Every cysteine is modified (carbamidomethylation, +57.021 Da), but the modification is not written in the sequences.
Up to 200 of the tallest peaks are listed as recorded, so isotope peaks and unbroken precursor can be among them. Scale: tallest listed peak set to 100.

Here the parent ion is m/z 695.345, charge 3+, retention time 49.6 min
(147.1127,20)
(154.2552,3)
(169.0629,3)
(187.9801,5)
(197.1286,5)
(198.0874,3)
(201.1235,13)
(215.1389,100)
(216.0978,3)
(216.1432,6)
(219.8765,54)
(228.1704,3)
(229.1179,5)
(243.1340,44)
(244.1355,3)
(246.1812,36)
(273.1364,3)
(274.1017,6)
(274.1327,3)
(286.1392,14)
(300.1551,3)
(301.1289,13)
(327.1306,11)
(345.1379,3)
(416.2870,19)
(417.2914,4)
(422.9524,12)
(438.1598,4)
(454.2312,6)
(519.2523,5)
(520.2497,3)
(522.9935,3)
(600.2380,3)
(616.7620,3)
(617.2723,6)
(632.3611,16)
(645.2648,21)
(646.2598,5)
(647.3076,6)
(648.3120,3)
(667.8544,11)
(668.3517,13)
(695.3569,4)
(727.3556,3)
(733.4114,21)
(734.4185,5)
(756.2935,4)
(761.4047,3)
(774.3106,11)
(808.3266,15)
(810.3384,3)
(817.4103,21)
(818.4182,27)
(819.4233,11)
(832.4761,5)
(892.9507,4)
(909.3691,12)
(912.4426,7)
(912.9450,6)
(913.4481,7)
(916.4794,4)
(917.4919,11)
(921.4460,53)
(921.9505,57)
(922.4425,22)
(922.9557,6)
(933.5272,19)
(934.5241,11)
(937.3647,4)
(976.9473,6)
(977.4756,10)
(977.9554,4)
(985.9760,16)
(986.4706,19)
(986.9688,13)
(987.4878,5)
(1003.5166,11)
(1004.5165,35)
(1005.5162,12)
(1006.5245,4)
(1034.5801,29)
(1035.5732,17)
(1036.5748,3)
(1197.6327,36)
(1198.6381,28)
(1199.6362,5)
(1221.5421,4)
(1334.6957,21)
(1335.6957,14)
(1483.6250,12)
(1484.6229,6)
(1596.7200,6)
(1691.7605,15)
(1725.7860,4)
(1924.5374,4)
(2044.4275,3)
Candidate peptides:
1) IEGGTEYHYTTVTSEGIVK | almost certain
PTMs: none; Formula: C92H142N22O33; Calculated monoisotopic mass: 2083.0110 Da; Bond coverage: 13 of 18; Measured neutral mass: 2083.013 Da; Order not shown by the fragments: G4-Y7, S14-E15, G16-I17
Ion assignments: y1 +K 147.1127, y2 +V 246.1812, y4 +GI 416.2870, y6 +SE 632.3611, y7 +T 733.4114, y8 +V 832.4761, y9 +T 933.5272, y10 +T 1034.5801, y11 +Y 1197.6327, y12 +H 1334.6957, y12^2+ 667.8544, y16^2+ 892.9507, y17^2+ +G 921.4460, y18^2+ +E 985.9760, b2 +IE 243.1340, b3 +G 300.1551, y2-H2O 228.1704, y17-H2O^2+ 912.4426, a2 215.1389, int GGT-H2O 198.0874, int TV 201.1235, int GGT 216.0978, int YH-CO 273.1364, int SEG 274.1017, int YH 301.1289, int EGGT 345.1379, a2 iso1 216.1432, b2 iso1 244.1355, y4 iso1 417.2914, y12^2+ iso1 668.3517, y7 iso1 734.4185, y17-H2O^2+ iso1 912.9450, y17-H2O^2+ iso2 913.4481, y17^2+ iso1 921.9505, y9 iso1 934.5241, y18^2+ iso1 986.4706, y18^2+ iso2 986.9688, y11 iso1 1198.6381, y11 iso2 1199.6362, y12 iso1 1335.6957
Likely co-fragmented peptide: GDIVSVGLQGGETR (2+, m/z 694.36): b3 286.1392, y5 519.2523, y6 647.3076, y9 916.4794, y10 1003.5166

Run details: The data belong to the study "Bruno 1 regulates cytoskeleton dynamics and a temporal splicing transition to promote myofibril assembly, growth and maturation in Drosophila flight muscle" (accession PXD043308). organism=Drosophila melanogaster. Experimental condition: material: flight muscle. The protease here was trypsin. The instrument was Q Exactive HF, and the fragmentation method was HCD.